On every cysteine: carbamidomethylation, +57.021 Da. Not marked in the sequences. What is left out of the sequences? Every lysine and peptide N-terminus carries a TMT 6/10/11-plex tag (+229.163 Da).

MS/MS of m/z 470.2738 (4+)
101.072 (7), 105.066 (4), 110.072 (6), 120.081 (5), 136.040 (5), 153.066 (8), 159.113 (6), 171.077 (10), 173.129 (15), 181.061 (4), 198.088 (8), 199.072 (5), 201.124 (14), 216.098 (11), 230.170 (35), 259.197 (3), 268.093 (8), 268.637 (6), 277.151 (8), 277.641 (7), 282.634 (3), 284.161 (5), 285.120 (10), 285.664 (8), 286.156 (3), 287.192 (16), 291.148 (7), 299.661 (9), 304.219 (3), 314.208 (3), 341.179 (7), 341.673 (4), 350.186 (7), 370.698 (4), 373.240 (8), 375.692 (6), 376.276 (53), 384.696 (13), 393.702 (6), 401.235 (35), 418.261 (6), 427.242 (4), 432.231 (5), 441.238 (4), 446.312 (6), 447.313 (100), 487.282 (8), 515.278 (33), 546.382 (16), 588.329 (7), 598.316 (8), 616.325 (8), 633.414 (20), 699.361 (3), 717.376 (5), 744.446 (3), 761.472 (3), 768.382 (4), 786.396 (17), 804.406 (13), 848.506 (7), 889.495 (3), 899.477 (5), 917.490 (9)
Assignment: GNNTTSLLSQSVAK, probability 99%
Calculated monoisotopic mass: 1877.0624 Da | Precursor error: +2.0 ppm | Matched intensity: 70% | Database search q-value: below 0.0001 | Protein match: Cytochrome b-c1 complex subunit 2, mitochondrial (Uqcrc2, Q9DB77) | Organism: Mus musculus | Measured neutral mass: 1877.066 Da | Order not fixed by the main ion series: none
Fragment ions: immonium Q 101.072, int SL-CO 173.129, int NT-H2O 198.088, int SL 201.124, int NT 216.098, whole tag 230.170, a1 259.197, b1 287.192, int SLL 314.208, a2 373.240, y1 376.276, b2 401.235, y2 447.313, a3 487.282, b3 515.278, y3 546.382, a4 588.329, b4-H2O 598.316, b4 616.325, y4 633.414, b5-H2O 699.361, b5 717.376, y5-NH3 744.446, y5 761.472, b6-H2O 786.396, b6 804.406, y6 848.506, a7 889.495, b7-H2O 899.477, b7 917.490

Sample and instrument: Source species: Mus musculus. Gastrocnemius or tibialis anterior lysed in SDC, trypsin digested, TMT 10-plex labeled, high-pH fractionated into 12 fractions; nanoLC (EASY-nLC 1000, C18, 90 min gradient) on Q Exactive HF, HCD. Conditions of this sample: material: skeletal muscle. Enzymatic digestion was performed using trypsin. Data were collected on Q Exactive HF.